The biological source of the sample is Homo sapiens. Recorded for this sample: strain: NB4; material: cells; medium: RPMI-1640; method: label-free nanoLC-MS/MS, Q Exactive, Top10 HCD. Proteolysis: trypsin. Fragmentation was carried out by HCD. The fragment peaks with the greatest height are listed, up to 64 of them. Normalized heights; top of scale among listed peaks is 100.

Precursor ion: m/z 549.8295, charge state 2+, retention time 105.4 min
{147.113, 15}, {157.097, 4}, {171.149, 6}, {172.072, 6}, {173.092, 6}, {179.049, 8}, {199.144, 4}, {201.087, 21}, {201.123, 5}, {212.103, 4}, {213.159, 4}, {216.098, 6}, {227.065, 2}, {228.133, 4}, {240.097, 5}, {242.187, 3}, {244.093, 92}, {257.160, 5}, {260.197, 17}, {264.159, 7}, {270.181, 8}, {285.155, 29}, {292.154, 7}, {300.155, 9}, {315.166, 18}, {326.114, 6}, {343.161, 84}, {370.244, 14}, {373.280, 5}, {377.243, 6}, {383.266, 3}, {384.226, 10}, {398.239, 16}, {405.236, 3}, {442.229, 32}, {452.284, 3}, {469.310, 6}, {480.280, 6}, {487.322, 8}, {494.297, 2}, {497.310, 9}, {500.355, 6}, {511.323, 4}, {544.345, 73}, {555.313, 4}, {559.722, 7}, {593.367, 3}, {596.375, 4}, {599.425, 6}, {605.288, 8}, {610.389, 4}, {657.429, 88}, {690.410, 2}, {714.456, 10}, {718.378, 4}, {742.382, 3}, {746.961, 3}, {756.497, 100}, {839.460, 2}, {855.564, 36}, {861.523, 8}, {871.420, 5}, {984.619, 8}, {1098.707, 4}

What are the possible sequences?
(carb)-AEVVLGNIIK
Confidence: firm, 99%
Competing matches: none in contention

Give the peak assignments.
mz,ion
147.113,y(1)
260.197,y(2)
373.280,y(3)
487.322,y(4)
544.345,y(5)
657.429,y(6)
756.497,y(7)
855.564,y(8)
244.093,b(2)
343.161,b(3)
442.229,b(4)
555.313,b(5)
839.460,b(8)
242.187,y(2)-H2O
469.310,y(4)-H2O
264.159,y(5)-NH3²⁺
216.098,a(2)
315.166,a(3)
171.149,int VV-CO
172.072,int GN
199.144,int VV
213.159,int VL
228.133,int NI
270.181,int VLG
285.155,int LGN
384.226,int VLGN
398.239,int LGNI

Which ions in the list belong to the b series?
b2, b3, b4, b5 and b8.

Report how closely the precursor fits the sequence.
The theoretical value, m/z 549.8295, yields a relative error of 0.0 ppm.